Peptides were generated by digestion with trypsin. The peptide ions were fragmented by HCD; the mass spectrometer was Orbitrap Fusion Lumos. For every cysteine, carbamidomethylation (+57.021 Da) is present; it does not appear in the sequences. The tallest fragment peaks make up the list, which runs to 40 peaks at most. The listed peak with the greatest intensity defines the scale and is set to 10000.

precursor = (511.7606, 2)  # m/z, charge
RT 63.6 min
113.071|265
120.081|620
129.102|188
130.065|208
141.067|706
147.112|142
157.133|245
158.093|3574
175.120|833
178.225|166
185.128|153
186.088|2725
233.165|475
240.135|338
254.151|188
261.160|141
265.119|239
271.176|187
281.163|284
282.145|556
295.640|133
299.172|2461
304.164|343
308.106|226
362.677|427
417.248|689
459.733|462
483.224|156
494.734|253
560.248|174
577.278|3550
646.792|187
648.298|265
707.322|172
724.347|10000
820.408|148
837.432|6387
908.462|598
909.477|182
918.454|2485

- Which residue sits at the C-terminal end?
  R = arginine.

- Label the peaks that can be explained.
  y(5) (724.347), y(6) (837.432), a(2) (158.093), y(4) (577.278), b(2) (186.088), b(3) (299.172), y(1) (175.120), y(3) (417.248), Imm-F (120.081), y(7) (908.462), b(3)-17 (282.145), int. LF-28 (233.165), y(5)^2 (362.677), y(2) (304.164), b(3)-18 (281.163), int. AL-28 (157.133), int. FC (308.106), a(3) (271.176), y(4)-17 (560.248), y(5)-17 (707.322), int. AL (185.128), y(6)-17 (820.408), int. LF (261.160)

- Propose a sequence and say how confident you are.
    NALFCLER | 99%

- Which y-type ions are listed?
  y1, y2, y3, y4, y5, y6 and y7.

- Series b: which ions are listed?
  b2 and b3.